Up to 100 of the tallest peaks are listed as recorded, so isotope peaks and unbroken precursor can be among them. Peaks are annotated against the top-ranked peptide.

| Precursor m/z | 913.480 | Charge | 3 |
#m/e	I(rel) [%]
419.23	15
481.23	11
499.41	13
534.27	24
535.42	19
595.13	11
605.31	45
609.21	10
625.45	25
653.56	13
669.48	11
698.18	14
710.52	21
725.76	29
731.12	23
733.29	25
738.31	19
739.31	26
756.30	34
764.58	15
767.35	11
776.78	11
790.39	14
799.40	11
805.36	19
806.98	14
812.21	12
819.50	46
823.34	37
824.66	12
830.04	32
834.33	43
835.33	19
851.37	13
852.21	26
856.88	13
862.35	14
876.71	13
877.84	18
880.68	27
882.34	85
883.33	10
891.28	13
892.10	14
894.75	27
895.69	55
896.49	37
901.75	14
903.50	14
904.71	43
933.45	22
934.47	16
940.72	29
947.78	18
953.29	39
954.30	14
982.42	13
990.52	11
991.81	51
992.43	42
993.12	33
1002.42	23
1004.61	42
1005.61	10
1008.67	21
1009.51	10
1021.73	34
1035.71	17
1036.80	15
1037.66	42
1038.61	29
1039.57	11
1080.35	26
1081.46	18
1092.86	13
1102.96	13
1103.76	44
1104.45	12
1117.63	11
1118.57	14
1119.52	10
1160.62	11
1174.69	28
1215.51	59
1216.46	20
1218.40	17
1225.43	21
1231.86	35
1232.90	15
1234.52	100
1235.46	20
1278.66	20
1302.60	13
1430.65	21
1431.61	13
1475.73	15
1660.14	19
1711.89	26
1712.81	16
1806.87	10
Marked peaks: 419.23 y3, 534.27 y4, 605.31 y5, 669.48 b6, 731.12 y13(2+), 733.29 y6, 738.31 b15(2+) or b7-18, 739.31 b7-17, 756.30 b7, 764.58 b16-18(2+), 830.04 b17(2+), 834.33 y7, 835.33 y7 13C, 851.37 y16(2+), 894.75 b18-18(2+) or y17(2+), 903.50 b18(2+), 933.45 y8, 934.47 y8 13C, 953.29 b19(2+), 991.81 y19(2+), 1035.71 y20(2+), 1037.66 b10, 1038.61 b10 13C, 1080.35 y9, 1081.46 y9 13C, 1117.63 b11-17, 1160.62 b23(2+), 1174.69 b12-17, 1234.52 b24(2+), 1278.66 b13
Peptide candidates:
* ISILNQSPPSPGSPVAIFVTQADM[Oxidation]PR, good
Modified residues: oxidation on M24; Elemental formula: C121H196N32O38S; Monoisotopic mass: 2737.4109 Da; Intensity explained: 35%; Bonds covered: 12 of 25; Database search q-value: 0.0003; Protein match: leucine--tRNA ligase (KP509_37G003200, A0A8T2Q5K9); Species: Ceratopteris richardii; Observed mass: 2737.418 Da

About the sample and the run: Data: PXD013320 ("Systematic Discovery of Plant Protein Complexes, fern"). The sample was sourced from Ceratopteris richardii. Digestion: trypsin. MS instrument: Orbitrap Fusion. Fragments were measured at unit resolution, so match them within 0.5 m/z.